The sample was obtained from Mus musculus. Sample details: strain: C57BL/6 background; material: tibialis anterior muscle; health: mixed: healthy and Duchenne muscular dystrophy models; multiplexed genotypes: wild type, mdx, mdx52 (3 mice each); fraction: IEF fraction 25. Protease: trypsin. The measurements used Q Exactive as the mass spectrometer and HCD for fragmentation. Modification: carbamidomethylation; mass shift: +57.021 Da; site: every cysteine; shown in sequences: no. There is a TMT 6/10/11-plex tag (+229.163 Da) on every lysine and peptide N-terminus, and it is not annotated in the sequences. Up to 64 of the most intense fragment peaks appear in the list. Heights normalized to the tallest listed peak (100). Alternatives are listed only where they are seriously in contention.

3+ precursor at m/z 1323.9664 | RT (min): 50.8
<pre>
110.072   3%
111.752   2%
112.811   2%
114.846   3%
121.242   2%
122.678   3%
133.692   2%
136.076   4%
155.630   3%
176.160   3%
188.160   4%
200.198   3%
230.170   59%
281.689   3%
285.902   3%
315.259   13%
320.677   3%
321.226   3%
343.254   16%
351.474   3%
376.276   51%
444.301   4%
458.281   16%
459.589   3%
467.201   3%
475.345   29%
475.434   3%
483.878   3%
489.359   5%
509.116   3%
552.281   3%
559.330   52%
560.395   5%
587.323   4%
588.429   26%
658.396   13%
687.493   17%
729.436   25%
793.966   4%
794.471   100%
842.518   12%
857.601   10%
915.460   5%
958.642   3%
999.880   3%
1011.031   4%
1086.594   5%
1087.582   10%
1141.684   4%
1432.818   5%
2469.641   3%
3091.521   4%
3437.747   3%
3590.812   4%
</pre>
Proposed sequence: LTDVAIEDSGEYMCEAQNEAGSDHCTGIVIVK - 90%
Molecular formula: C161[13C]8H271N41[15N]2O60S3
Mass error: -1.9 ppm
Matched intensity: 59%
Bonds covered: 13 of 31
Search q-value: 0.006
Organism: Mus musculus
Neutral mass: 3968.877 Da
Matched peaks:
<pre>
110.072   3% <immonium H>
111.752   2% <none>
112.811   2% <none>
114.846   3% <none>
121.242   2% <none>
122.678   3% <none>
133.692   2% <none>
136.076   4% <immonium Y>
155.630   3% <none>
176.160   3% <none>
188.160   4% <none>
200.198   3% <none>
230.170   59% <whole tag>
281.689   3% <none>
285.902   3% <none>
315.259   13% <a1+>
320.677   3% <none>
321.226   3% <none>
343.254   16% <b1+>
351.474   3% <none>
376.276   51% <y1+>
444.301   4% <b2+>
458.281   16% <none>
459.589   3% <none>
467.201   3% <none>
475.345   29% <y2+>
475.434   3% <none>
483.878   3% <none>
489.359   5% <none>
509.116   3% <none>
552.281   3% <none>
559.330   52% <b3+>
560.395   5% <none>
587.323   4% <none>
588.429   26% <y3+>
658.396   13% <b4+>
687.493   17% <y4+>
729.436   25% <b5+>
793.966   4% <none>
794.471   100% <none>
842.518   12% <b6+>
857.601   10% <y6+>
915.460   5% <none>
958.642   3% <y7+>
999.880   3% <none>
1011.031   4% <none>
1086.594   5% <b8+>
1087.582   10% <none>
1141.684   4% <none>
1432.818   5% <none>
2469.641   3% <none>
3091.521   4% <none>
3437.747   3% <none>
3590.812   4% <none>
</pre>